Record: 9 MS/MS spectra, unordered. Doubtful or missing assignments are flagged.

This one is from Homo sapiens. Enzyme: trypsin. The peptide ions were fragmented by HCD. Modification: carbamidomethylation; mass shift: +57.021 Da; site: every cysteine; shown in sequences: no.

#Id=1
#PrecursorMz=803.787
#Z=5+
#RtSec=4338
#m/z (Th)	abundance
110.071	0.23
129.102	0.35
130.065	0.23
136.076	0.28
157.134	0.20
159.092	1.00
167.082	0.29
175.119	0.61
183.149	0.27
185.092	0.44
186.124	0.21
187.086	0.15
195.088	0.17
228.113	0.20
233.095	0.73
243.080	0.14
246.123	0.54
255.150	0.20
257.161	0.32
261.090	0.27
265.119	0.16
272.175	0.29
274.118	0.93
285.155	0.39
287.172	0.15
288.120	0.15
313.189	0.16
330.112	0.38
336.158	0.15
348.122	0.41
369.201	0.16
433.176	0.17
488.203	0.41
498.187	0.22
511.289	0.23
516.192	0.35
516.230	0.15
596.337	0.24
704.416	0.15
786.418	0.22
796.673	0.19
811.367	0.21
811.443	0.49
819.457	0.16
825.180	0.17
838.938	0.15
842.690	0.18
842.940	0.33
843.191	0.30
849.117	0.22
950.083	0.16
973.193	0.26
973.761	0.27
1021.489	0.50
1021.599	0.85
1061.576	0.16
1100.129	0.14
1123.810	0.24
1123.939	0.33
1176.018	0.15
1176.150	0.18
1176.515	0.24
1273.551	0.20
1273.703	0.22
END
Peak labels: y1 +R 175.119; y3 +HG 369.201; y6 +GGI 596.337; y10^2 511.289; b2 +EM 261.090; b3 +S 348.122; b2-H2O 243.080; b3-H2O 330.112; b4-H2O 516.192; a2 233.095; int TGK 287.172; int ADT 288.120; int TYA 336.158; imm H 110.071; imm Y 136.076; imm W 159.092
Assignment: EMSWIADTYASTIGHYDINAHACVTGKPISQGGIHGR via the M+1 peak (confidence 0.60)

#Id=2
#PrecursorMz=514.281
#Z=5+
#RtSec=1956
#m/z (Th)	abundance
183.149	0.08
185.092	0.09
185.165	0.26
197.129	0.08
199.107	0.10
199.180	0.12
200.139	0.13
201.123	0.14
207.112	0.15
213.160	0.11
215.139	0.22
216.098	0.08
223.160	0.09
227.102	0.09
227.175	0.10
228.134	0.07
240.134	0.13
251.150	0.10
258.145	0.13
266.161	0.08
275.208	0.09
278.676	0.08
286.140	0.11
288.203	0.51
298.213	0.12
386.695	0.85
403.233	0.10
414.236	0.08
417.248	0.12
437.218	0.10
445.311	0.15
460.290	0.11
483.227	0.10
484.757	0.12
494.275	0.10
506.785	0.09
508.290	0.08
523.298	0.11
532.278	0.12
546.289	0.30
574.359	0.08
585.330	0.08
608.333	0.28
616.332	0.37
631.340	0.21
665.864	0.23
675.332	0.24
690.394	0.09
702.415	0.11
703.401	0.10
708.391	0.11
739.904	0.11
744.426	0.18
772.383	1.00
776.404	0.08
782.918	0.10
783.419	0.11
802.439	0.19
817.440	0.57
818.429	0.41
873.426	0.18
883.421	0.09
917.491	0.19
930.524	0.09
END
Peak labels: y2 +KK 275.208; y4 +GL 445.311; y4^2 223.160; y5 +E 574.359; y6 +E 703.401; y7 +D 818.429; y8 +V 917.491; y9^2 +K 523.298; y11^2 +GE 616.332; y12^2 +V 665.864; y14^2 +SF 782.918; b2 +[+43.0058]-EL 286.140; y5-H2O^2 278.676; b6-NH3 776.404; b14-NH3^2 817.440; a2 258.145; int VGEK 414.236; int LHKE 508.290; y14^2 M+1 783.419
Assignment: [+43.0058]-ELLHKELPSFVGEKVDEEGLKK (confidence 0.99)
Modifications: carbamylation on the N-terminus

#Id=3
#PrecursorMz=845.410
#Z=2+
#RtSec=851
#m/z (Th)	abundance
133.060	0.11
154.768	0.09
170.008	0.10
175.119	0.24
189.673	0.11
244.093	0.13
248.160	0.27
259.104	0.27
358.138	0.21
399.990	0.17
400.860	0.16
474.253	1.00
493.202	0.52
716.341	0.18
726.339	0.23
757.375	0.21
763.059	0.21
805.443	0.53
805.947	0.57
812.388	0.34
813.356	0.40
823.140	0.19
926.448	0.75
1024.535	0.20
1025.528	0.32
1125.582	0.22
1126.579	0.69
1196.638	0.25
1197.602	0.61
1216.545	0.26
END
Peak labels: y2 +TK 248.160; y4 +PE 474.253; y6 +HN[+0.9840] 726.339; y8 +IS 926.448; y9 +V 1025.528; y10 +T 1126.579; y11 +A 1197.602; b5 493.202; b12 1216.545; y14-H2O^2 757.375; int SGN 259.104
Assignment: ASGNYATVISHN[+0.9840]PETK (confidence 0.90)
Modifications: deamidation on N12

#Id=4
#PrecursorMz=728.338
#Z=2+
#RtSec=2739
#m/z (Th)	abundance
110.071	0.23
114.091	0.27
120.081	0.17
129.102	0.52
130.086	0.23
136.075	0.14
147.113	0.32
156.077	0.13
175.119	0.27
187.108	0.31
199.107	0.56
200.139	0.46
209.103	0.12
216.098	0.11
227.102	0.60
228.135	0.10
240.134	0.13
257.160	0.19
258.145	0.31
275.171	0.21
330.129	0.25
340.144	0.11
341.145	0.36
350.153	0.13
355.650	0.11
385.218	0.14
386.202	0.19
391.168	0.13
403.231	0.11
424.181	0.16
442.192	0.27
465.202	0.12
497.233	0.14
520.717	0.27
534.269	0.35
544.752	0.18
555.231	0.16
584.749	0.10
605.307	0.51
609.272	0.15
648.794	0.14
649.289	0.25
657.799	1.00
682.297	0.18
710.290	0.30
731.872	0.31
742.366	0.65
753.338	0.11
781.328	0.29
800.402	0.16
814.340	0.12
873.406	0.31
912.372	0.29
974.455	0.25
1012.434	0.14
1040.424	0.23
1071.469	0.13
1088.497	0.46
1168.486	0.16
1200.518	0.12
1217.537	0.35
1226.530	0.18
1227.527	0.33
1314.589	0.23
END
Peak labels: y1 +K 147.113; y2 +Q 275.171; y3 +Q 403.231; y4 +M 534.269; y5 +A 605.307; y6 +H 742.366; y7 +M 873.406; y8 +T 974.455; y9 +N 1088.497; y9^2 544.752; y10 +E 1217.537; y10^2 609.272; y11 +P 1314.589; y11^2 657.799; y1-H2O 129.102; y1-NH3 130.086; y2-H2O 257.160; y2-NH3 258.145; y3-H2O 385.218; y3-NH3 386.202; y9-NH3 1071.469; y10-NH3 1200.518; y11-H2O^2 648.794; y11-NH3^2 649.289; b4-NH3 465.202; a1 114.091; int PE-CO 199.107; int HA 209.103; int NT 216.098; int PE 227.102; int MHA 340.144; int PEN 341.145; int PENT 442.192; int PENTMH 710.290; imm H 110.071
Assignment: [+42.0106]-VPENTMHAMQQK (confidence 0.99)
Modifications: acetylation on the N-terminus

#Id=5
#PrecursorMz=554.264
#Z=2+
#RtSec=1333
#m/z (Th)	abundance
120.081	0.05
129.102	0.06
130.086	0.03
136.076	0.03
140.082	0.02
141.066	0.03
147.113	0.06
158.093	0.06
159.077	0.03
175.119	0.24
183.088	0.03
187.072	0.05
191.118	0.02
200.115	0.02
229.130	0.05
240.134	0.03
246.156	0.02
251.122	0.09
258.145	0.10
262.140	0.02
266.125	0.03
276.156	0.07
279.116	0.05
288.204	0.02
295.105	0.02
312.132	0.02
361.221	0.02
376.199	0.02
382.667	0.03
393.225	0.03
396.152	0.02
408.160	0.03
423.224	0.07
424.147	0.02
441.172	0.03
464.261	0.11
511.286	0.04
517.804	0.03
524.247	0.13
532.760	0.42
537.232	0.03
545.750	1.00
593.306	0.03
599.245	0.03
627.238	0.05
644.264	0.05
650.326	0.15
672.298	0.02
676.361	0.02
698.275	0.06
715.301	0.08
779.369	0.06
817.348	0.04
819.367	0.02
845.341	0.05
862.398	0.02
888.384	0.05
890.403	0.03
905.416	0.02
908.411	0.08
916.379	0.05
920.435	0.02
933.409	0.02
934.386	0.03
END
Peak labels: y1 +R 175.119; y2 +A 246.156; y3 +F 393.225; y4 +A 464.261; y5 +E 593.306; y6 +G 650.326; y7 +E 779.369; y8 +E 908.411; b1 +[+43.0058]-R 200.115; b5 644.264; b6 +A 715.301; b8 +FA 933.409; y1-NH3 158.093; y2-NH3 229.130; y3-NH3 376.199; y8-H2O 890.403; b2-NH3 312.132; b3-NH3 441.172; b5-NH3 627.238; b6-NH3 698.275; b7-NH3 845.341; b8-NH3 916.379; a8 905.416; prec-NH3^2 545.750; int EG-CO 159.077; int EG 187.072; imm F 120.081
Assignment: [+43.0058]-REEGEAFAR (confidence 0.99)
Modifications: carbamylation on the N-terminus

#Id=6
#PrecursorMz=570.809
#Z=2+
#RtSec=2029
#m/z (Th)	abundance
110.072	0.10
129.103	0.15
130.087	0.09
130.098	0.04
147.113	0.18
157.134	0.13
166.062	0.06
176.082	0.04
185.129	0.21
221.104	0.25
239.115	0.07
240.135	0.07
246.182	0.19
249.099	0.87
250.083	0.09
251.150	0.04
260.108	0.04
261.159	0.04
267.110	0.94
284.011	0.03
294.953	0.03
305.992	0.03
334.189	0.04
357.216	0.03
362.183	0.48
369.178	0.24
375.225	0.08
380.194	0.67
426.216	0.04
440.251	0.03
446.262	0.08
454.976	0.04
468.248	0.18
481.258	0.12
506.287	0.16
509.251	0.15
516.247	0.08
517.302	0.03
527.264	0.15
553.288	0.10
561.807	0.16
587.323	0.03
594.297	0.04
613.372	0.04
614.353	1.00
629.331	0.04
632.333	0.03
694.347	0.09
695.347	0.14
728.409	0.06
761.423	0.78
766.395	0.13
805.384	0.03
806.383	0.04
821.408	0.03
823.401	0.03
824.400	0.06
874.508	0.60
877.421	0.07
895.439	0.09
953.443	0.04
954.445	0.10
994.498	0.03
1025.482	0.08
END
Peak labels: y1 +K 147.113; y2 +V 246.182; y3 +Q[+0.9840] 375.225; y4 +A 446.262; y5 +A 517.302; y6 +P 614.353; y7 +F 761.423; y8 +L 874.508; y9^2 +H 506.287; b2 +EH 267.110; b3 +L 380.194; b4 +F 527.264; b7 +PAA 766.395; b8 +Q[+0.9840] 895.439; b9 +V 994.498; y1-H2O 129.103; y1-NH3 130.087; y3-H2O 357.216; b2-H2O 249.099; b3-H2O 362.183; b4-H2O 509.251; b8-H2O 877.421; a2 239.115; prec-H2O^2 561.807; int PAA 240.135; int HL 251.150; int LF 261.159; int PAAQ[+0.9840] 369.178; int PAAQ[+0.9840]V 468.248; imm H 110.072
Assignment: EHLFPAAQ[+0.9840]VK (confidence 0.99)
Modifications: deamidation on Q8

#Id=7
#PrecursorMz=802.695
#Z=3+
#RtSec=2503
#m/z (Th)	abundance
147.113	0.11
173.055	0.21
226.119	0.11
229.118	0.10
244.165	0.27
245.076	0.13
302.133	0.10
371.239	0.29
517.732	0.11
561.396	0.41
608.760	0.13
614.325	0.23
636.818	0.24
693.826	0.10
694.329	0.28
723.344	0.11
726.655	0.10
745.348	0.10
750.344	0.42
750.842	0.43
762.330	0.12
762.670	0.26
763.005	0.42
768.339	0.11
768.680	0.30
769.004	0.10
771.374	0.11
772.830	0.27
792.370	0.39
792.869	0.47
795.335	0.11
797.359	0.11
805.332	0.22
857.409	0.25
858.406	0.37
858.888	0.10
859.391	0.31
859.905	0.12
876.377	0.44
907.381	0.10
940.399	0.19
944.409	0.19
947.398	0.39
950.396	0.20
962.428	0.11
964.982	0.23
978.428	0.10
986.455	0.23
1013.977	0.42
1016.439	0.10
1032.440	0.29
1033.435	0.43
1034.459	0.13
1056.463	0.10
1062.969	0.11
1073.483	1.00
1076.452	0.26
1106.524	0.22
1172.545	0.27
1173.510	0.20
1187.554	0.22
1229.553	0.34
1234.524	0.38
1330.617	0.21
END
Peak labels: y3 +PVR 371.239; y5 +EN 614.325; y7 +NE 857.409; y8 +E 986.455; y9 +S 1073.483; y10 +V 1172.545; y11 +G 1229.553; y12 +T 1330.617; b7 805.332; b8 +A 876.377; b9 +A 947.398; b10 +E 1076.452; b12 +TG 1234.524; y9-NH3 1056.463; y15-H2O^2 792.370; y15-NH3^2 792.869; y18-NH3^2 944.409; b12-H2O^2 608.760; int AET 302.133
Assignment: SREQ[+0.9840]SSEAAETGVSENEENPVR (confidence 0.99)
Modifications: deamidation on Q4

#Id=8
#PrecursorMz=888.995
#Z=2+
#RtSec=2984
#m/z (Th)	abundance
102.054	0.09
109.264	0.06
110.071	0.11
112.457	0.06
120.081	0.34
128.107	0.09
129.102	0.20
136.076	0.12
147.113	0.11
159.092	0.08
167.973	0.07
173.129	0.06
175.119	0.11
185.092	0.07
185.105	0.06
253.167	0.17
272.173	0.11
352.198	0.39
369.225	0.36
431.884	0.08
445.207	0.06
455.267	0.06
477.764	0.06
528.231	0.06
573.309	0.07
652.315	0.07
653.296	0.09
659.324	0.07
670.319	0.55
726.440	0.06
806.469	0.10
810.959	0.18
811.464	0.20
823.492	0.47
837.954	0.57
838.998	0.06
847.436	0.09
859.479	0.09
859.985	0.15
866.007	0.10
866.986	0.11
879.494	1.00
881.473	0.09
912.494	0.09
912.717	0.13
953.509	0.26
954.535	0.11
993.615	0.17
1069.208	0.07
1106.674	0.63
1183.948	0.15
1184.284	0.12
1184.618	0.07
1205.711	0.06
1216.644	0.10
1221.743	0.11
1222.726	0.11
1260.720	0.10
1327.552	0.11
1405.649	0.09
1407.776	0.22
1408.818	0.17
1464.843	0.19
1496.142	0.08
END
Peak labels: y1 +R 175.119; y2 +P 272.173; y3 +P 369.225; y6 +PLF 726.440; y7 +P 823.492; y10 +LGL 1106.674; y14^2 810.959; b8^2 477.764; y3-NH3 352.198; y7-NH3 806.469; b5-H2O 653.296; a1 129.102; int PPLF 455.267; imm E 102.054; imm F 120.081; y14^2 M+1 811.464
Assignment: [+43.0058]-LRNEDLGLPPLFPPR (confidence 0.99)
Modifications: carbamylation on the N-terminus

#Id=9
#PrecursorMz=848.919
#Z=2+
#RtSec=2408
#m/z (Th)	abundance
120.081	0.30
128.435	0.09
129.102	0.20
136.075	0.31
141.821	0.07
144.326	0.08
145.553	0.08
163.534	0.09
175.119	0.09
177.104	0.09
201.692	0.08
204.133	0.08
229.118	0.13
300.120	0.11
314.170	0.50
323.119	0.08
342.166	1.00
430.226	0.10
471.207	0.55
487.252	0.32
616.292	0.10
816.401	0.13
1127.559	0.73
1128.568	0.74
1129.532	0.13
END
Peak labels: y2 +GK 204.133; y4 +PE 430.226; y5 +G 487.252; y6 +E 616.292; y8 +SL 816.401; y11 +PDV 1127.559; y1-H2O 129.102; a2 229.118; int IEA 314.170; y11 M+1 1128.568
Assignment: [+42.0106]-VDIEAPDVSLEGPEGK (confidence 0.90)
Modifications: acetylation on the N-terminus